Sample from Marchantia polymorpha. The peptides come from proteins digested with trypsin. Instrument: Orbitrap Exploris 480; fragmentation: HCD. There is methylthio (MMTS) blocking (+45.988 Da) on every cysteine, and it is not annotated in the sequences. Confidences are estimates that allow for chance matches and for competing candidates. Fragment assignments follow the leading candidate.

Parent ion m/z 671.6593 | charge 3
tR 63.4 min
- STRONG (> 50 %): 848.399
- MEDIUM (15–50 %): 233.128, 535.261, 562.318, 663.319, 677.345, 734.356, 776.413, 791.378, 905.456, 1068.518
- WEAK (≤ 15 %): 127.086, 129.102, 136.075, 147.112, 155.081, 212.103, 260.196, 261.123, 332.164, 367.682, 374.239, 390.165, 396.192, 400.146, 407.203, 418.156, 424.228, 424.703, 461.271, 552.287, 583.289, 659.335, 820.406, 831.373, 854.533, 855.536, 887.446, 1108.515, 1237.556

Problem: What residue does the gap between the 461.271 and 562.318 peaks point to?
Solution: They sit 101.047 apart, and that matches threonine (T) (residue mass 101.048).

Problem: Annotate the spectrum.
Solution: internal GP-CO 127.086; y1-H2O 129.102; imm Y 136.075; y1 147.112; internal GP 155.081; internal GGP 212.103; internal PY-CO 233.128; y2 260.196; internal PY 261.123; b6 2+ 332.164; b7 2+ 367.682; y3 374.239; internal PYE 390.165; b8 2+ 396.192; b4 407.203; internal DTSN 418.156; b9 2+ 424.703; y4 461.271; b5 535.261; y5 562.318; y10 2+ 583.289; y6-H2O 659.335; b6 663.319; y6 677.345; b7 734.356; y7 776.413; b8 791.378; a9 820.406; b9-NH3 831.373; b9 848.399; y8-H2O 887.446; y8 905.456; y9 1068.518; b11 1108.515; b12 1237.556

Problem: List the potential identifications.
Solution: (ac)-AGVHQQAGGPYEVDTSNIK
Confidence: 99%

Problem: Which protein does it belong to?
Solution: Uncharacterized protein (Mp_4g04440, A0AAF6B6B3), residues 2 to 20.

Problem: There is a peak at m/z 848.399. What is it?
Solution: Assignment for m/z 848.399: b9, i.e. the first 9 residues (AGVHQQAGG), charge 1+.